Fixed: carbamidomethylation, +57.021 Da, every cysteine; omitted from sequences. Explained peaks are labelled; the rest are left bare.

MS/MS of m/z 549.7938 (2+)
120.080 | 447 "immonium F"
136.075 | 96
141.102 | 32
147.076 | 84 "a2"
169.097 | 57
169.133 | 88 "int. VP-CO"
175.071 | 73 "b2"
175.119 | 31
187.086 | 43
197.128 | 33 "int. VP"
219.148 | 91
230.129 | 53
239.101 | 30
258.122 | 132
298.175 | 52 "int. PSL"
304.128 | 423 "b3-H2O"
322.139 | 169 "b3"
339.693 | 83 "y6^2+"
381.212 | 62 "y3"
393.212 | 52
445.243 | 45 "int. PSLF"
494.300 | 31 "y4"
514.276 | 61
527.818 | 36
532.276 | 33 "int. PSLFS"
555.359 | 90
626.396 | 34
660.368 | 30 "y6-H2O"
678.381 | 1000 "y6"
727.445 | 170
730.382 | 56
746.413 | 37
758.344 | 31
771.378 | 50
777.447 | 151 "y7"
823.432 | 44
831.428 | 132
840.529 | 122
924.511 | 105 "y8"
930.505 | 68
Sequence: SSFVPSLFSK
P(correct): 99%
Runners-up: none
Formula: C52H79N11O15 | Calculated mass: 1097.5757 Da | Share of listed intensity explained: 65% | Backbone bonds with an ion: 5 of 9 | Protein: Caspase-7 (CASP7, P55210) | Protein positions: 29-38 | Species: Homo sapiens | Measured neutral mass: 1097.573 Da | Order not shown by the fragments: P5-S6, F8-K10
Probable second peptide in the scan: AWITAPVALR/2 at m/z 549.33, with 175.119 = y1; 258.122 = b2; 555.359 = y5; 626.396 = y6; 727.445 = y7; 840.529 = y8

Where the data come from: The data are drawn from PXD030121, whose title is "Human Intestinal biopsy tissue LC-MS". Taxon: Homo sapiens. Proteolysis: trypsin. Acquired on Orbitrap Exploris 480 with HCD.